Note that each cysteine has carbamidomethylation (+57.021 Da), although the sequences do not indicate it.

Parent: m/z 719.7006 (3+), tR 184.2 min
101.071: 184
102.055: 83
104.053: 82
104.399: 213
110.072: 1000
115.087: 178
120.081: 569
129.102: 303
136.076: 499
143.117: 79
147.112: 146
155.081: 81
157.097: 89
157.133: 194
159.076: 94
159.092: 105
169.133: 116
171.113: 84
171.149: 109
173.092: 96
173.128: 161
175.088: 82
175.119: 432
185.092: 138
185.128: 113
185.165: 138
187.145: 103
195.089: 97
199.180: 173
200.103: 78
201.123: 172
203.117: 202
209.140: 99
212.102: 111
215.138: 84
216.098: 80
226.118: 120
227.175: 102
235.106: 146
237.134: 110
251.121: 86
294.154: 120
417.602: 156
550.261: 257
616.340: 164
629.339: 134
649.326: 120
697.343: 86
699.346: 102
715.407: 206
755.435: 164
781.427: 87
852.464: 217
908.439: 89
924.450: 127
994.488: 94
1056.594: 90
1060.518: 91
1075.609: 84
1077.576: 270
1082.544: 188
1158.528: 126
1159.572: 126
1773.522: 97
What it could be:
1. [+27.9949]-DIVGHVMQATPQHVEQALR: less likely
Measured neutral mass: 2156.080 Da
Annotation: {"175.119": "y_1", "616.340": "y_5", "715.407": "y_6", "852.464": "y_7", "1077.576": "y_9", "550.261": "b_5", "649.326": "b_6", "294.154": "internal VGH", "101.071": "imm(Q)", "102.055": "imm(E)", "104.053": "imm(M)", "110.072": "imm(H)"}

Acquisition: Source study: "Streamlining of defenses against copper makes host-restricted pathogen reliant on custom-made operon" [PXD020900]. Organism(s): Bordetella bronchiseptica. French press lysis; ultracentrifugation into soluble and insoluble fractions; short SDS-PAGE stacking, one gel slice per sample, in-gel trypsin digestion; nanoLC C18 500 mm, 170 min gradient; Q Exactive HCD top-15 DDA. The sample: material: cells; medium: Stainer-Scholte medium. The digest was prepared with trypsin. The mass spectrometer used for acquisition was Q Exactive.